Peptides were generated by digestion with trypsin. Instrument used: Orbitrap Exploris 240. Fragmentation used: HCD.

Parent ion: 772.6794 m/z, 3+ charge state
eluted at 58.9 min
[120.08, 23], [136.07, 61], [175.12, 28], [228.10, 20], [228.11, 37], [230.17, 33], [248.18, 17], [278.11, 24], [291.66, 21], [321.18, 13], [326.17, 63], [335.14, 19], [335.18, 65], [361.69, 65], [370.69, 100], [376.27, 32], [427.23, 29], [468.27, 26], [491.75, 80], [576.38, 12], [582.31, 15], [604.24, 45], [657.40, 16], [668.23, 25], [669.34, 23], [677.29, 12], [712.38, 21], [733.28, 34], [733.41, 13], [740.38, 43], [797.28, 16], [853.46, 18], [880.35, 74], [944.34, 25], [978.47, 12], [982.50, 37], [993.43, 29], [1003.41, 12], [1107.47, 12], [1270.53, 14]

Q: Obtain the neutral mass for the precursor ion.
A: With 1.00728 as the proton mass, (m/z − 1.00728) × 3 = 2315.016 Da.

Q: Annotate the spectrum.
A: [(120.08, "imm. F"), (136.07, "imm. Y"), (175.12, "y1"), (230.17, "cleaved tag"), (278.11, "internal YN"), (291.66, "b3++"), (326.17, "b4-H2O++"), (335.14, "y2"), (335.18, "b4++"), (361.69, "b5-H2O++"), (370.69, "b5++"), (427.23, "b6++"), (468.27, "b2"), (491.75, "b7++"), (582.31, "b3"), (604.24, "y5-CH4SO"), (668.23, "y5"), (669.34, "b4"), (712.38, "a5"), (733.28, "y6-CH4SO"), (740.38, "b5"), (797.28, "y6"), (853.46, "b6"), (880.35, "y7-CH4SO"), (944.34, "y7"), (982.50, "b7"), (993.43, "y8-CH4SO"), (1107.47, "y9-CH4SO"), (1270.53, "y10-CH4SO")]

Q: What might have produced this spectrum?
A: [TMT6plex]-THNSALEYNIFEGM[Oxidation]EC[Carbamidomethyl]R
Certainty: 99%
Other possibilities: none close

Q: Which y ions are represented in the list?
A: y1, y2, y5, y6 and y7.

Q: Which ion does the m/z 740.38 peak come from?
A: The peak at m/z 740.38 is the ion b5, which here means the first 5 residues (THNSA), charge 1+.

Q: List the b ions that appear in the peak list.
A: b2, b3, b4, b5, b6 and b7.

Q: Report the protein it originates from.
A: Dihydropyrimidinase-related protein 2 (Dpysl2, O08553), residues 424 to 440.